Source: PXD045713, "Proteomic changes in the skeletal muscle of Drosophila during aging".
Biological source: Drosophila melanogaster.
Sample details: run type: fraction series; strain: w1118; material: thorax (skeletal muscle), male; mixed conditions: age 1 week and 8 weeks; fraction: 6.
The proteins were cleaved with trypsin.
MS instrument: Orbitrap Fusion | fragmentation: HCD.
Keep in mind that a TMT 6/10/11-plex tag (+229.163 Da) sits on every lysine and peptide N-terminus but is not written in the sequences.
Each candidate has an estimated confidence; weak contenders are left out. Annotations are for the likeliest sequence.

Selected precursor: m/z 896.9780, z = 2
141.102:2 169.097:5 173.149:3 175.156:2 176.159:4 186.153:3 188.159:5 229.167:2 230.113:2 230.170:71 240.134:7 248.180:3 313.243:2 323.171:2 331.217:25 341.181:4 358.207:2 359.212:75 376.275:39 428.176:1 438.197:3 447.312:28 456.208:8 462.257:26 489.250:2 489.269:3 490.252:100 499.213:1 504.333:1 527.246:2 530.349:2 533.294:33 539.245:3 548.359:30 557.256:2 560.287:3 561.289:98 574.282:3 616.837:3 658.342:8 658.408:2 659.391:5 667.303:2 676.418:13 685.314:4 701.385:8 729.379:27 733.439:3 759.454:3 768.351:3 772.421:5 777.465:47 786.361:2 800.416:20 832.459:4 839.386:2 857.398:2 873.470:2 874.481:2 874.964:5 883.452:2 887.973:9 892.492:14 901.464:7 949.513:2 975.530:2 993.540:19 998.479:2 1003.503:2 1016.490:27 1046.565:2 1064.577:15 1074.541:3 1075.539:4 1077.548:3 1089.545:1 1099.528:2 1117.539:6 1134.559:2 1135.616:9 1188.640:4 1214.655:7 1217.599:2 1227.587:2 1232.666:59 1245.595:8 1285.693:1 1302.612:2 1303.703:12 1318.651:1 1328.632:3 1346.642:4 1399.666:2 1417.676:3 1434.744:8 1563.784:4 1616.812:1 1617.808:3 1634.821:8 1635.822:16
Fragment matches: 376.28 = y1; 447.31 = y2; 548.36 = y3; 676.42 = y4; 777.47 = y5; 892.49 = y6; 993.54 = y7; 1064.58 = y8; 1135.62 = y9; 1232.67 = y10; 616.84 = y10++; 1303.70 = y11; 1434.74 = y12; 359.21 = b1; 490.25 = b2; 561.29 = b3; 658.34 = b4; 729.38 = b5; 800.42 = b6; 901.46 = b7; 1016.49 = b8; 1117.54 = b9; 1245.60 = b10; 1346.64 = b11; 1417.68 = b12; 530.35 = y3-H2O; 658.41 = y4-H2O; 659.39 = y4-NH3; 759.45 = y5-H2O; 874.48 = y6-H2O; 975.53 = y7-H2O; 1046.57 = y8-H2O; 1214.66 = y10-H2O; 1285.69 = y11-H2O; 883.45 = b7-H2O; 998.48 = b8-H2O; 1099.53 = b9-H2O; 1227.59 = b10-H2O; 1328.63 = b11-H2O; 1399.67 = b12-H2O; 331.22 = a1; 462.26 = a2; 533.29 = a3; 701.39 = a5; 772.42 = a6; 873.47 = a7; 1089.55 = a9; 1217.60 = a10; 1318.65 = a11; 887.97 = parent-H2O++; 141.10 = int(AP-CO); 169.10 = int(AP); 230.11 = int(TQ); 240.13 = int(APA); 341.18 = int(PAAT); 456.21 = int(PAATD); 557.26 = int(PAATDT); 230.17 = intact tag
Peptide: EMAPAATDTQTAK
Match probability: 99%
Theoretical neutral mass: 1791.9442 Da; Error: -1.6 ppm; Explained intensity: 88%; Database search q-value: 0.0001; Protein match: NADP-retinol dehydrogenase (CG30491;CG30495, Q7JUS1)